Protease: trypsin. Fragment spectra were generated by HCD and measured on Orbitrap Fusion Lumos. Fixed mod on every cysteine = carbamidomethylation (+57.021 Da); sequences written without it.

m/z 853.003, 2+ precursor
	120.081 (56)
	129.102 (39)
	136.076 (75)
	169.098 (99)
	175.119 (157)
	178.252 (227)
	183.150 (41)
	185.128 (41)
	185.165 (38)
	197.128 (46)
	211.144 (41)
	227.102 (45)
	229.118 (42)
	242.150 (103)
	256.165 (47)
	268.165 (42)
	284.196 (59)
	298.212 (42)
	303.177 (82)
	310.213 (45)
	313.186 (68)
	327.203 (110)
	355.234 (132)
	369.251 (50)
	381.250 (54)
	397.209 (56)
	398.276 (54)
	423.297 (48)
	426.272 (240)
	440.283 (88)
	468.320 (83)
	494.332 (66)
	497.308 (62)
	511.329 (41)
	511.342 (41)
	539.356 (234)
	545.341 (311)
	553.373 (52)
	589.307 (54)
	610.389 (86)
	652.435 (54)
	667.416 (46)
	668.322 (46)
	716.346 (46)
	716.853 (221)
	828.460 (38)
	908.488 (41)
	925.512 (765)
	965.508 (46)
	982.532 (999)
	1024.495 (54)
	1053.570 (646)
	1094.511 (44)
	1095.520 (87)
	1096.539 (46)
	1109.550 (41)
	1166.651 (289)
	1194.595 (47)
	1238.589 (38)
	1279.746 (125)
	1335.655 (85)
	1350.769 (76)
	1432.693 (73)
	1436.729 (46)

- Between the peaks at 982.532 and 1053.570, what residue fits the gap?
  The gap comes to 71.038. The residue that fits is alanine (A), residue mass 71.037.

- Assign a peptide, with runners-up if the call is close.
  AAVLALLAGPPADSGLIR
Confidence in the match: high, 99%

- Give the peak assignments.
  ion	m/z
int(PA)	169.098
y1	175.119
int(LA)	185.128
b3	242.150
int(AVL)	284.196
int(LAL)	298.212
b4	355.234
int(ALLA)	369.251
a5	398.276
b5	426.272
b6	539.356
y5	545.341
b7	652.435
y8	828.460
y9-NH3	908.488
y9	925.512
y10-NH3	965.508
y10	982.532
y11	1053.570
y12	1166.651
y13	1279.746
y14	1350.769

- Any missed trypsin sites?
  There are none.

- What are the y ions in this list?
  y1, y5, y8, y9, y10, y11, y12, y13 and y14.

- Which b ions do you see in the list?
  b3, b4, b5, b6 and b7.

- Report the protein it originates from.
  Spore germination protein-like protein (Moth_2506, Q2RFK1), residues 222 to 239; it is shared, with other genes numbering 2.